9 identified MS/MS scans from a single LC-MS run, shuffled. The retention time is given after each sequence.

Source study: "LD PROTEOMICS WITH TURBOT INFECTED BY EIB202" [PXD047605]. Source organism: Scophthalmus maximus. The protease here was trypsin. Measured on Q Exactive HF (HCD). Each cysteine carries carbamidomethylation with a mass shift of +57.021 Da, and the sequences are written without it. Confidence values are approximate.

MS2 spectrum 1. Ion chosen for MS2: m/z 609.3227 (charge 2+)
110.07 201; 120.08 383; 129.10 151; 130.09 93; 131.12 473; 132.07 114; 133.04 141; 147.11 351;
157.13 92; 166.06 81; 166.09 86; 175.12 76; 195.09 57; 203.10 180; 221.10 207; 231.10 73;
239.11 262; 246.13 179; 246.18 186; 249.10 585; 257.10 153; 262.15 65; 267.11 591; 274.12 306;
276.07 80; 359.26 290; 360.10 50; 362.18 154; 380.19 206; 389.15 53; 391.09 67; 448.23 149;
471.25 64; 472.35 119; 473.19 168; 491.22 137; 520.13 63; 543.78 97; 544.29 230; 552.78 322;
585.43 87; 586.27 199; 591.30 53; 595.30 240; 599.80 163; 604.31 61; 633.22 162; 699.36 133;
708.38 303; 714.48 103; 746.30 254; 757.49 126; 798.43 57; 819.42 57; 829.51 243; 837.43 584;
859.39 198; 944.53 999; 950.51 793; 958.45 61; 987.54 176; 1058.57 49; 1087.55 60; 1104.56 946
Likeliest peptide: ICDDELILVK
Confidence in the match: probable, 90%
Fragment ions:
- y1-H2O, 129.10
- y1-NH3, 130.09
- imm(C(cam)), 133.04
- y1, 147.11
- a2, 246.13
- y2, 246.18
- b2, 274.12
- y3, 359.26
- int DDE, 360.10
- b3, 389.15
- int CDD, 391.09
- int DELI, 471.25
- y4, 472.35
- int DDEL, 473.19
- int CDDE, 520.13
- y9-H2O^2, 543.78
- y9^2, 552.78
- y5, 585.43
- b5, 633.22
- y6, 714.48
- b6, 746.30
- y7, 829.51
- b7, 859.39
- y8, 944.53
- y9, 1104.56
Further peaks fit a co-eluting peptide: EHLELFWSR (2+), giving y1 175.12, y2 262.15, b2 267.11, b3 380.19, y3 448.23, y4 595.30, y5 708.38, y6 837.43, y7 950.51
RT (min): 43.6

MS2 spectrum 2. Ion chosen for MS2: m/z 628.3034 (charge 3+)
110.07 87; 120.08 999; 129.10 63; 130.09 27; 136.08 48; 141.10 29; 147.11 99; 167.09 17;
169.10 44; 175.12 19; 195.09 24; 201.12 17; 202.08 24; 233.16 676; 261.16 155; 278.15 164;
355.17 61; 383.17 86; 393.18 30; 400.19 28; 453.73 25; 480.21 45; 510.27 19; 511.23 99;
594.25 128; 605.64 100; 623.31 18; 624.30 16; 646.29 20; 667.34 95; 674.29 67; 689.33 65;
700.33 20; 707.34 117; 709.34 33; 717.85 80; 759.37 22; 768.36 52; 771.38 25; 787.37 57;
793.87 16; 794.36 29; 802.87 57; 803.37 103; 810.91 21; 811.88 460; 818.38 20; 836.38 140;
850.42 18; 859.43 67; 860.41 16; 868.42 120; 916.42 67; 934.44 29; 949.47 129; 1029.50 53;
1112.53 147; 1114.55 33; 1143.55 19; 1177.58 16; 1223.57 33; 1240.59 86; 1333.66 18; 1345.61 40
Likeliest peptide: FLSTGHQYLEINSDMK
Confidence in the match: secure, 99%
Fragment ions:
- imm(H), 110.07
- imm(F), 120.08
- y1-H2O, 129.10
- y1-NH3, 130.09
- imm(Y), 136.08
- y1, 147.11
- int GH-CO, 167.09
- int GH, 195.09
- int LS, 201.12
- int NS, 202.08
- a2, 233.16
- b2, 261.16
- y2, 278.15
- int STGH, 383.17
- y3, 393.18
- y4, 480.21
- y5, 594.25
- y11^2, 689.33
- y6, 707.34
- y13^2, 768.36
- b7, 771.38
- y14-H2O^2, 802.87
- y14-H2O^2 M+1, 803.37
- y14^2, 811.88
- y7-H2O, 818.38
- y7, 836.38
- y15^2, 868.42
- b8, 934.44
- y8, 949.47
- y9, 1112.53
- y10-NH3, 1223.57
- y10, 1240.59
RT (min): 35.9

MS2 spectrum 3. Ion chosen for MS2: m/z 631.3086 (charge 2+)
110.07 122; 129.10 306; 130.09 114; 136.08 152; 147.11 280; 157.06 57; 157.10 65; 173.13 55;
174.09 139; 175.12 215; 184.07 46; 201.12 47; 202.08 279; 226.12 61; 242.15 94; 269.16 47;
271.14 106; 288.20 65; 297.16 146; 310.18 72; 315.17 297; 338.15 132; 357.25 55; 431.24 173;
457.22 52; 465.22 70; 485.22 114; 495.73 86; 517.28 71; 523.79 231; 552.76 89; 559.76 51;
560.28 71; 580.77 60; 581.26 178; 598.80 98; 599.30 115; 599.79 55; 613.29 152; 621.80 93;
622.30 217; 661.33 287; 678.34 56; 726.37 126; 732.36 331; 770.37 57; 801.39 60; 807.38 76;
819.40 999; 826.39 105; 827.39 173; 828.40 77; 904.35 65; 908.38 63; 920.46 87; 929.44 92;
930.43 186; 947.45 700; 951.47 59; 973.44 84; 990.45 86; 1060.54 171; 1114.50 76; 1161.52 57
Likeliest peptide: NSLQSATENAAR
Confidence in the match: secure, 99%
Fragment ions:
- int SL-CO, 173.13
- a2, 174.09
- y1, 175.12
- b2-H2O, 184.07
- int SL, 201.12
- b2, 202.08
- int LQ, 242.15
- b3-H2O, 297.16
- b3, 315.17
- y4, 431.24
- y9-H2O^2, 465.22
- y5, 560.28
- prec-H2O^2, 622.30
- y6, 661.33
- y7, 732.36
- y8-H2O, 801.39
- y8, 819.40
- y9-H2O, 929.44
- y9-NH3, 930.43
- y9, 947.45
- y10, 1060.54
RT (min): 7.4

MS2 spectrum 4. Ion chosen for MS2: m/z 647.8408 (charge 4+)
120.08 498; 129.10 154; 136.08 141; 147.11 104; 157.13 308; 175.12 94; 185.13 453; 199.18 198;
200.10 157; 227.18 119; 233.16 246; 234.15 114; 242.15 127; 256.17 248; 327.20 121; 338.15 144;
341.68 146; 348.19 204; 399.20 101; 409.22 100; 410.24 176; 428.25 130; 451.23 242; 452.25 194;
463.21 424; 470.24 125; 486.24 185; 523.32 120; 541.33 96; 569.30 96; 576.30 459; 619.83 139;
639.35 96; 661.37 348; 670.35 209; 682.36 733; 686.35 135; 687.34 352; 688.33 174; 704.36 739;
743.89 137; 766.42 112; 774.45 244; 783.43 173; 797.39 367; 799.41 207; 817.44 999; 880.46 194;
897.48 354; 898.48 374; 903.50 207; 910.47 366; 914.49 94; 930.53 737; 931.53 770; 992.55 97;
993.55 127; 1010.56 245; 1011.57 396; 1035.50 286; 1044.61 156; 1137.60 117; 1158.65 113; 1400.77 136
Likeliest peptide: EHAIPLLEAQFTTGGIIDPVSSHR
Confidence in the match: secure, 99%
Fragment ions:
- imm(F), 120.08
- y1, 175.12
- b3, 338.15
- y6^2, 341.68
- y3, 399.20
- b4, 451.23
- b8^2, 452.25
- y4, 486.24
- y11^2, 569.30
- y12^2, 619.83
- b6, 661.37
- y13^2, 670.35
- y6, 682.36
- y14^2, 743.89
- b7, 774.45
- y7, 797.39
- y15-NH3^2, 799.41
- b8, 903.50
- y8, 910.47
- y11, 1137.60
Further peaks fit a co-eluting peptide: IAAATIGNANILLQIDNSK (3+), giving y1 147.11, b2 185.13, y2 234.15, b3 256.17, b4 327.20, y3 348.19, b5 428.25, y4 463.21, b6 541.33, y5 576.30, y6 704.36, y7 817.44, b10 897.48, y8 930.53, b11 1010.56
RT (min): 62.8

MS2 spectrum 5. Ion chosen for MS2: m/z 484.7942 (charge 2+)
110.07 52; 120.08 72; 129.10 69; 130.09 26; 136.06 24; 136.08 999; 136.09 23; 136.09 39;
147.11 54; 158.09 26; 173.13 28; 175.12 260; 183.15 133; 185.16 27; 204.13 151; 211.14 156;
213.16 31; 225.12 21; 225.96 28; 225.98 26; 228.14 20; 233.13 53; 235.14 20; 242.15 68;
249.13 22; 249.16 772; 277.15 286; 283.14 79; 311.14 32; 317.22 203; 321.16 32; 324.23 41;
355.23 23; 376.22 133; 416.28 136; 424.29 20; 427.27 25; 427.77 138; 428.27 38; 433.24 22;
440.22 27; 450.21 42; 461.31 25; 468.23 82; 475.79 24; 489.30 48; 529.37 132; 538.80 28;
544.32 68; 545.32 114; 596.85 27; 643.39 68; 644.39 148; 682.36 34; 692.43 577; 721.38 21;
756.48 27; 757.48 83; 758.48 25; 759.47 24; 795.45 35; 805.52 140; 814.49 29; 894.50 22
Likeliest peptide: YLYIVLGK
Confidence in the match: secure, 99%
Fragment ions:
- y1-H2O, 129.10
- y1-NH3, 130.09
- imm(Y), 136.08
- y1, 147.11
- int IV-CO, 185.16
- y2, 204.13
- int IV, 213.16
- a2, 249.16
- b2, 277.15
- y3, 317.22
- int YIV, 376.22
- y4, 416.28
- b3, 440.22
- prec-H2O^2, 475.79
- y5, 529.37
- y6, 692.43
- y7, 805.52
RT (min): 49.6

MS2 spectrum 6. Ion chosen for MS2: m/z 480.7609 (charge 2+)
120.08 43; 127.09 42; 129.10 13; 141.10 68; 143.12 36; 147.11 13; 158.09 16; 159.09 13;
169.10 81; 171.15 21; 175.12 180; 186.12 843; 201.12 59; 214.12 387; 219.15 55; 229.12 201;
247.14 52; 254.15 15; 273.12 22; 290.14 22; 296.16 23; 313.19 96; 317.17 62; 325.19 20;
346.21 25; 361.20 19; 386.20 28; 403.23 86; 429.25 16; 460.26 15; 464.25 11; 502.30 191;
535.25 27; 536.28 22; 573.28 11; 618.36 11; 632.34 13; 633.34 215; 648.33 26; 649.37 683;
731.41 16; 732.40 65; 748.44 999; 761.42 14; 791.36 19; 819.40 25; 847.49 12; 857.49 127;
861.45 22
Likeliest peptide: VEVPFVDR
Confidence in the match: secure, 99%
Fragment ions:
- imm(F), 120.08
- y1-NH3, 158.09
- y1, 175.12
- a2, 201.12
- b2, 229.12
- y2-NH3, 273.12
- y2, 290.14
- y5^2, 317.17
- y4, 536.28
- y5, 633.34
- y6, 732.40
- y7, 861.45
Further peaks fit a co-eluting peptide: NVVFVIDR (2+), giving b2 214.12, b3 313.19, y3 403.23, b4 460.26, y4 502.30, y5 649.37, y6 748.44
RT (min): 38.2

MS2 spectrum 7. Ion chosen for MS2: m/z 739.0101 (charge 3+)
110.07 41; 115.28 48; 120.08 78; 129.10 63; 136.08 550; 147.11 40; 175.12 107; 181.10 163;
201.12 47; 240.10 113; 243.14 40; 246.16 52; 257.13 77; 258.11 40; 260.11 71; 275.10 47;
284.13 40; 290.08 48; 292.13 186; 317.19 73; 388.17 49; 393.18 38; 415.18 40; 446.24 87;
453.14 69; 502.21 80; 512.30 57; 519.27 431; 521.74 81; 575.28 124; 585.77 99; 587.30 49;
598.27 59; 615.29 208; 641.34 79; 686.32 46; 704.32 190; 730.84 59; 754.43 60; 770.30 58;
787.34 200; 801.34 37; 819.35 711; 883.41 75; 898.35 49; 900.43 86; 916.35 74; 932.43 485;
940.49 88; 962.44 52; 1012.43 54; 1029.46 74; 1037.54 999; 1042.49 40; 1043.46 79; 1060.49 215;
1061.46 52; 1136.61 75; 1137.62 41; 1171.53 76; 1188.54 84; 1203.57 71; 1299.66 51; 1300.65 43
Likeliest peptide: YQTSFCEYVPGEIEHVTR
Confidence in the match: secure, 99%
Fragment ions:
- imm(H), 110.07
- imm(F), 120.08
- imm(Y), 136.08
- y1, 175.12
- int VT, 201.12
- int EI, 243.14
- b2-NH3, 275.10
- int PGE, 284.13
- int CE, 290.08
- b2, 292.13
- b3, 393.18
- int CEY, 453.14
- y4, 512.30
- y9^2, 519.27
- y5, 641.34
- y6, 754.43
- b7-H2O, 898.35
- b7, 916.35
- y8, 940.49
- y16^2, 962.44
- b17-NH3^2, 1012.43
- y9, 1037.54
- y10, 1136.61
- y11, 1299.66
Further peaks fit a co-eluting peptide: MQQNIGDLEQQLDEEEAAR (3+), giving y2 246.16, b2 260.11, y3 317.19, b3 388.17, y4 446.24, b4 502.21, y5 575.28, b5 615.29, y6 704.32, b7 787.34, y7 819.35, b8 900.43, y8 932.43, b9 1029.46, y9 1060.49, y10 1188.54
RT (min): 44.1

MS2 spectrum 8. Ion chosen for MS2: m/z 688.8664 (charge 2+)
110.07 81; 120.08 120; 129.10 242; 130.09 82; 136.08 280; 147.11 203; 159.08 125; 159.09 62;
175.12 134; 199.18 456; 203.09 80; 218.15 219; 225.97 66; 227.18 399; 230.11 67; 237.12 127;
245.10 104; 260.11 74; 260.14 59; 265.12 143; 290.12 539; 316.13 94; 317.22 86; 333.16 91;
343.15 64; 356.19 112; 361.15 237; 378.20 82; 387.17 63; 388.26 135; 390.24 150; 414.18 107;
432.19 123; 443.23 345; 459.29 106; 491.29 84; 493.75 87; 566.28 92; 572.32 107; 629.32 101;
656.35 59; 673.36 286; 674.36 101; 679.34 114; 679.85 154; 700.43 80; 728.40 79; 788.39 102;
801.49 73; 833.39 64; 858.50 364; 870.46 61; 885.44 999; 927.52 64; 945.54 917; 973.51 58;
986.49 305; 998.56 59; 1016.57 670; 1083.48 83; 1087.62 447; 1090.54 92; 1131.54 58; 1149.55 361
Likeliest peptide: TGMAASGTQLAAVAK
Confidence in the match: secure, 99%
Fragment ions:
- y1-H2O, 129.10
- y1-NH3, 130.09
- y1, 147.11
- b2, 159.08
- int MA, 203.09
- y2, 218.15
- int TQ, 230.11
- int GMA, 260.11
- b3, 290.12
- y3, 317.22
- a4, 333.16
- b4-H2O, 343.15
- b4, 361.15
- y4, 388.26
- b5-H2O, 414.18
- b5, 432.19
- y5, 459.29
- y7, 700.43
- y8, 801.49
- y9, 858.50
- y10-H2O, 927.52
- y10, 945.54
- y11-H2O, 998.56
- y11, 1016.57
- y12, 1087.62
RT (min): 23.6

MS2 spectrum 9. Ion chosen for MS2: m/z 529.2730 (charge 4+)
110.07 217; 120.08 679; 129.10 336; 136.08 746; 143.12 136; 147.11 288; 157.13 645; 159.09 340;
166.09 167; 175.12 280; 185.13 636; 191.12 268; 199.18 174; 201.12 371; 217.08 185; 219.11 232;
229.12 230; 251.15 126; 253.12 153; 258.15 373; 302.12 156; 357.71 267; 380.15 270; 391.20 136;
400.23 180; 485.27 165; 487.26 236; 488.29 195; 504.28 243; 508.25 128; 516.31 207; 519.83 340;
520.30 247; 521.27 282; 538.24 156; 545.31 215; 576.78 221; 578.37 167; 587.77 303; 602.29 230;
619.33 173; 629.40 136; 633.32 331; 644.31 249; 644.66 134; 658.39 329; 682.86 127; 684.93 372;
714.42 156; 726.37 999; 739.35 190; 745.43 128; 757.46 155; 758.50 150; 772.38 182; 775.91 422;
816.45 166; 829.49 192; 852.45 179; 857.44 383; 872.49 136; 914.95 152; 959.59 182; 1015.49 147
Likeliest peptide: LATDYVSVLHYLHDSPAGR
Confidence in the match: secure, 99%
Fragment ions:
- imm(H), 110.07
- imm(Y), 136.08
- a2, 157.13
- y1, 175.12
- b2, 185.13
- int TDY, 380.15
- y4, 400.23
- y5, 487.26
- y9^2, 508.25
- y10^2, 576.78
- y6, 602.29
- y11^2, 633.32
- y12^2, 682.86
- y13^2, 726.37
- y7, 739.35
- y14^2, 775.91
- y8, 852.45
- y15^2, 857.44
- y16^2, 914.95
- y9, 1015.49
RT (min): 52.6